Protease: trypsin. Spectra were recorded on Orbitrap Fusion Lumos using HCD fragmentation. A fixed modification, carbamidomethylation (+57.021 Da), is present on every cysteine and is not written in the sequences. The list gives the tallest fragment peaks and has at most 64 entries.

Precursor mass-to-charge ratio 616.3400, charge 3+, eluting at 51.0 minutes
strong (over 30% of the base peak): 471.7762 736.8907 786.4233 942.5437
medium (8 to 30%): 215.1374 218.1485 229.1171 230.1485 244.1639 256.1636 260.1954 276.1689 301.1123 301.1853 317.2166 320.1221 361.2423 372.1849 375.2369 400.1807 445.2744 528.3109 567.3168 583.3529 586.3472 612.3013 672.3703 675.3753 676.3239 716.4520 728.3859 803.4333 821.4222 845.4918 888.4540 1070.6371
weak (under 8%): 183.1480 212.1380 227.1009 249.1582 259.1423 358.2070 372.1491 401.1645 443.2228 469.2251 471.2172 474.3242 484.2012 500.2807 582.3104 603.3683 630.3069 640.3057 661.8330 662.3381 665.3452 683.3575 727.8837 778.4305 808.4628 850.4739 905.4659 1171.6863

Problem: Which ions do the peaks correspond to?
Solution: 942.5437 y8, 786.4233 y14++, 736.8907 y13++, 471.7762 y8++, 276.1689 b2, 672.3703 y12++, 716.4520 y6, 375.2369 b3, 567.3168 y15+++, 230.1485 int. TK, 676.3239 b6, 586.3472 y10++, 260.1954 y2, 215.1374 int. LT, 845.4918 y7, 361.2423 y3, 229.1171 int. VE, 1070.6371 y9, 728.3859 y13-H2O++ M+1, 727.8837 y13-H2O++, 474.3242 y4, 401.1645 int. VEGD, 212.1380 int. TK-H2O, 850.4739 y15++, 469.2251 int. PELE, 582.3104 int. PELEL, 603.3683 y5, 1171.6863 y10, 227.1009 int. PE, 683.3575 int. PELELT, 905.4659 b8, 358.2070 b3-NH3, 259.1423 b2-NH3

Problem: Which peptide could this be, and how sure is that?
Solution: FKVEGDTKPELELTLK
Match confidence: secure